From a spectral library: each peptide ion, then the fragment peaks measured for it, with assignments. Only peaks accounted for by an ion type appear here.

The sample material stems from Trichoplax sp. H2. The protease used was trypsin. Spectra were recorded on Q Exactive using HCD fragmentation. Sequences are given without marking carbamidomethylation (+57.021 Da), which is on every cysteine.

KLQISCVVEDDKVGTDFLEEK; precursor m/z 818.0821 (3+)
173.1274   26 internal IS-CO
201.1219   21 internal IS
242.1481   27 internal LQ
242.1837   16 b2
244.1276   16 internal DK
258.1436   32 y2-H2O
276.1539   43 y2
370.2414   15 b3
387.1855   28 y3-H2O
405.1953   17 y3
483.3263   24 b4
583.3033   18 y10^2+
640.8194   20 y11^2+
665.3468   32 y5
730.3826   20 b6
757.8918   21 b13^2+
812.0760   17 prec-H2O^3+
812.4028   33 prec-NH3^3+
829.4590   29 b7
928.5250   23 b8
938.4392   100 y8
985.4552   19 y17^2+
1037.5061   51 y9
1041.9918   17 y18^2+
1057.5701   17 b9
1106.0203   15 y19^2+
1172.5881   22 b10
1287.6150   25 b11
ID confidence: high

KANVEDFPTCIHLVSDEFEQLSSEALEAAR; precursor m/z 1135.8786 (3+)
317.1916   36 y3
446.2332   20 y4
630.3586   33 y6
657.3144   55 b6
706.8322   92 b12^2+
759.3965   19 y7
763.3735   61 b13^2+
804.3870   39 b7
812.9037   51 b14^2+
846.4230   34 y8
913.9297   24 b16^2+
933.4591   100 y9
978.4617   19 b17^2+
1046.5453   50 y10
1066.0076   18 y19^2+
1130.2032   37 prec-NH3^3+
1174.5962   33 y11
1237.0986   17 b21^2+
1275.6003   35 b11
1301.6304   34 y23^2+
1303.6465   35 y12
1375.1655   22 y24^2+
1450.7078   36 y13
1579.7539   23 y14
1694.7876   17 y15
1781.8005   68 y16
1880.8792   35 y17
ID confidence: high

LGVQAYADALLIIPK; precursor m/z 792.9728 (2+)
129.1016   57 y1-H2O
130.0855   16 y1-NH3
136.0750   42 Imm-Y
143.1172   13 a2
147.1117   22 y1
157.0961   13 internal GV
171.1117   26 b2
183.1484   14 internal IP-CO
199.1797   11 internal LL-CO
211.1425   14 internal IP
226.1533   12 y2-H2O
227.1739   12 internal LL
228.1328   20 internal VQ
244.1640   100 y2
270.1796   23 b3
285.1538   18 internal GVQ
356.1895   11 internal GVQA
357.2482   27 y3
469.2741   10 b5
649.3782   14 y12-H2O^2+
882.5638   11 y8
953.6002   21 y9
1116.6606   31 y10
1187.6943   25 y11
ID confidence: high

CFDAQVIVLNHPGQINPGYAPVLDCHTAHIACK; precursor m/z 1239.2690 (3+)
280.1092   71 a2
307.1410   30 y2
308.1039   33 b2
378.1785   44 y3
423.1314   92 b3
491.2578   16 y4
494.1677   44 b4
549.2503   13 y9^2+
622.2288   48 b5
628.3183   20 y5
721.2926   51 b6
761.3676   57 y13^2+
834.3765   25 b7
955.4583   37 y17^2+
1097.4971   37 y9
1210.0748   19 y22^2+
1212.5210   22 y10
1297.6195   21 b11
1521.7230   100 y13
1592.7506   28 y14
1593.7589   34 y14 13C
1806.8604   23 b16
1909.8801   21 y17
ID confidence: high

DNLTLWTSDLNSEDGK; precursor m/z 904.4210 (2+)
129.1018   13 y1-H2O
159.0917   14 Imm-W
204.1350   22 y2
215.1378   24 internal LT
230.0767   88 b2
315.1659   15 a3
319.1619   20 y3
343.1607   24 b3
426.1980   100 b4-H2O
444.2083   29 b4
539.2806   15 b5-H2O
762.3503   25 y7
964.4090   16 y9
1065.4677   65 y10
1251.5370   73 y11
ID confidence: high